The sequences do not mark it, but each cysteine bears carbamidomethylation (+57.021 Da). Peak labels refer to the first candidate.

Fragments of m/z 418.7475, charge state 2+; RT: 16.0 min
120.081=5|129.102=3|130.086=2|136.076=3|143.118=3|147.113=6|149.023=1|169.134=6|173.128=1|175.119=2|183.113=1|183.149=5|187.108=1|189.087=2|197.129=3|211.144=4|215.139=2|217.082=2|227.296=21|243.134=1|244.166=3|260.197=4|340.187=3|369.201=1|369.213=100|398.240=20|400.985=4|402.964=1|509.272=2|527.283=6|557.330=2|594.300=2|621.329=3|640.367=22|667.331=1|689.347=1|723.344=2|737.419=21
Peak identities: y7++ at 369.213, y6 at 640.367, y7 at 737.419, y4 at 398.240, y1 at 147.113, y5 at 527.283, a2 at 169.134, internal-PL-CO at 183.149, internal-PL at 211.144, b2 at 197.129, y1-H2O at 129.102, y2 at 244.166, internal-PLE at 340.187, y5-H2O at 509.272, y1-NH3 at 130.086, internal-LE-CO at 215.139, internal-LE at 243.134
Peptide call: VPLEPGPK - secure, 99%
PTMs: none
Chemical formula: C39H65N9O11
Monoisotopic mass: 835.4804 Da
Mass error: +0.1 ppm
Matched intensity: 77%
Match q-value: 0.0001
From protein: Vasorin (VASN, Q6EMK4)
Position in protein: 629-636
Stretches of unproven order: P5-G6

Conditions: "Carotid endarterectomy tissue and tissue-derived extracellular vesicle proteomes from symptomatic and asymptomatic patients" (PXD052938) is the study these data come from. In terms of species, the sample is from Homo sapiens. Proteolysis was carried out with trypsin. MS2 spectra: HCD, acquired on Orbitrap Exploris 480.